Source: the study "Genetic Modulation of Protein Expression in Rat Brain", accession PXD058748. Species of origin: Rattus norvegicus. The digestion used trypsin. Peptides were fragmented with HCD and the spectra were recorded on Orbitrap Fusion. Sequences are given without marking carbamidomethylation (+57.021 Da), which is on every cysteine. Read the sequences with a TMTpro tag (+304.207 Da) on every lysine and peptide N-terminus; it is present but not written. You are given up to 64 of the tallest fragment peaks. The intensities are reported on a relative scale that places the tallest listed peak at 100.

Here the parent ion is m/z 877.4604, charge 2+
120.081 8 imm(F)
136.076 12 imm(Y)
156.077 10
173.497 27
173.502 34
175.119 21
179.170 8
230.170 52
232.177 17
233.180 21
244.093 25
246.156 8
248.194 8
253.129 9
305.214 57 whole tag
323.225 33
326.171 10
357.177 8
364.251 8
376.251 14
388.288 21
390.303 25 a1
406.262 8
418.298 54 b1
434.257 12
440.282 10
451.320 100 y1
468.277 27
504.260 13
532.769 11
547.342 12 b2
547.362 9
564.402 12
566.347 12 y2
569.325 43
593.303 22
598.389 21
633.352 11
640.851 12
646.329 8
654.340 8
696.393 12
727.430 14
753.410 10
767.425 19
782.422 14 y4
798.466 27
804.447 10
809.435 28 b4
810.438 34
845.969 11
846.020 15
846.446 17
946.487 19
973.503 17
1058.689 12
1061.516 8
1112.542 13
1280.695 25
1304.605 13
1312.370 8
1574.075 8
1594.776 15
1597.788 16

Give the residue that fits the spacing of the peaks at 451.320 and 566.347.
For a gap of 115.027, the match is aspartate (D), with residue mass 115.027.

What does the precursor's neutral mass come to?
Neutral mass: 1752.906 Da; formula: (m/z − 1.00728) × 2.

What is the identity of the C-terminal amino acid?
K, that is, lysine.

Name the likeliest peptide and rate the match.
1. LEFDYSEDK (confidence 98%)

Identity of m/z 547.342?
Peak m/z 547.342 -> b2: the first 2 residues (LE), charge 1+.

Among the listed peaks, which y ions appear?
y1, y2 and y4.